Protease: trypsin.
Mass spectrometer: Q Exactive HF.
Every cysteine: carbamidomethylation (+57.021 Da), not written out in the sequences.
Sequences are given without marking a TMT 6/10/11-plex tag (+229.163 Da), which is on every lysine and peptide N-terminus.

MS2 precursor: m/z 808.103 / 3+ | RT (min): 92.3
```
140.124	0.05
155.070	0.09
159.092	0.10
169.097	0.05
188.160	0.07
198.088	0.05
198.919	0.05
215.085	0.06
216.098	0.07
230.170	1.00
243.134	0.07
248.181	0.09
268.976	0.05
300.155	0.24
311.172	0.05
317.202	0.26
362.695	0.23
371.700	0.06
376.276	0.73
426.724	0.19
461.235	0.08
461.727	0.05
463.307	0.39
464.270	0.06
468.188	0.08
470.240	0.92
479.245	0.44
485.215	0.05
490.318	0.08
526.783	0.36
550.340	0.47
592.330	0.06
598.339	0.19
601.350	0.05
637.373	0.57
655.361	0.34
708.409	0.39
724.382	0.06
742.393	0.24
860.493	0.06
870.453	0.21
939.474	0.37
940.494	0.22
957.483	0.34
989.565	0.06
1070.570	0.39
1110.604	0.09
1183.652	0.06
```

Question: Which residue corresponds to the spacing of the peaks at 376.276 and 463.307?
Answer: They sit 87.031 apart, and that matches serine (S) (residue mass 87.032).

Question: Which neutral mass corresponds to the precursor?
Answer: Subtract 1.00728 from the m/z and multiply the result by 3: 2421.287 Da.

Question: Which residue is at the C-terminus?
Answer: K (lysine).

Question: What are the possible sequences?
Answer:
* SPPSGSQSLLEGIMTASSSK | 99%

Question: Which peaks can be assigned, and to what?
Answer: 198.088 int SQ-H2O; 216.098 int SQ; 230.170 tag ion; 243.134 int LE; 300.155 int LEG; 317.202 b1; 376.276 y1; 463.307 y2; 550.340 y3; 598.339 b4; 637.373 y4; 655.361 b5; 708.409 y5; 724.382 b6-H2O; 742.393 b6; 870.453 b7; 939.474 b8-H2O; 940.494 y7; 957.483 b8; 1070.570 b9; 1110.604 y9; 1183.652 b10

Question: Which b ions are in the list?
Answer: b1, b4, b5, b6, b7, b8, b9 and b10.